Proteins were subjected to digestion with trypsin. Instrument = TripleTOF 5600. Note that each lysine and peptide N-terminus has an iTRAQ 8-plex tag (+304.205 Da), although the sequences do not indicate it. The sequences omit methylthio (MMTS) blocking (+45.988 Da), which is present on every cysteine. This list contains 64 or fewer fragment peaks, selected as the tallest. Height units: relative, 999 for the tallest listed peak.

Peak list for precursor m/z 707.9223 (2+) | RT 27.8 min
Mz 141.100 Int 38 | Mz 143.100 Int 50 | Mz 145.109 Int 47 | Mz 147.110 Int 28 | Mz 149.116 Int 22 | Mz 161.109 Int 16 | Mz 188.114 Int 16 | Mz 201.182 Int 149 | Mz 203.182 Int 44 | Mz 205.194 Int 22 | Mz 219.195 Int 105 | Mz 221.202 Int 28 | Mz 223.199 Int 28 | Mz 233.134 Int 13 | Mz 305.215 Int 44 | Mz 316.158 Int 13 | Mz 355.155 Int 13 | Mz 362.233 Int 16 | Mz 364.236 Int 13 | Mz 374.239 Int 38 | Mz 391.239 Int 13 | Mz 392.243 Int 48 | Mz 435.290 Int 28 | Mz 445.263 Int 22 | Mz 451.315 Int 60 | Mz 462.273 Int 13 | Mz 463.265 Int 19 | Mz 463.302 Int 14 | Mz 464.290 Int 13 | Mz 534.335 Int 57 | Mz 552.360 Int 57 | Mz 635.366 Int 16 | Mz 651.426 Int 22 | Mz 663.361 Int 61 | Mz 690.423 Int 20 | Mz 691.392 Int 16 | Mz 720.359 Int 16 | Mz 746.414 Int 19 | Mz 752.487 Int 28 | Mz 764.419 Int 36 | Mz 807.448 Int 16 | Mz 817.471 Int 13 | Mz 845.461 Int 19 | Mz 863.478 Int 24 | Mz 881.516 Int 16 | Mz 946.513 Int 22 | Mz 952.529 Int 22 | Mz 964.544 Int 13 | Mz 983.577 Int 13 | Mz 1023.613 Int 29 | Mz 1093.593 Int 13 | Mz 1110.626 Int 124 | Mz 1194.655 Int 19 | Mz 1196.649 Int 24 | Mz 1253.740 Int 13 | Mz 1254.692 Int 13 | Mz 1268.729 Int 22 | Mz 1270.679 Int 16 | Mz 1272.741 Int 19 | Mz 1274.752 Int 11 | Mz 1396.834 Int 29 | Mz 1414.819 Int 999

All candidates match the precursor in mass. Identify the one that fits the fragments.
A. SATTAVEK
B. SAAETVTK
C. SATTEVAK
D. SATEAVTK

The answer is SAAETVTK, option B.

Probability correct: 99%
Peak labels: 451.315 -> y1, 552.360 -> y2, 651.426 -> y3, 752.487 -> y4, 881.516 -> y5, 1023.613 -> y7, 392.243 -> b1, 663.361 -> b4, 764.419 -> b5, 863.478 -> b6, 964.544 -> b7, 445.263 -> b2-H2O, 845.461 -> b6-H2O, 946.513 -> b7-H2O, 435.290 -> a2, 635.366 -> a4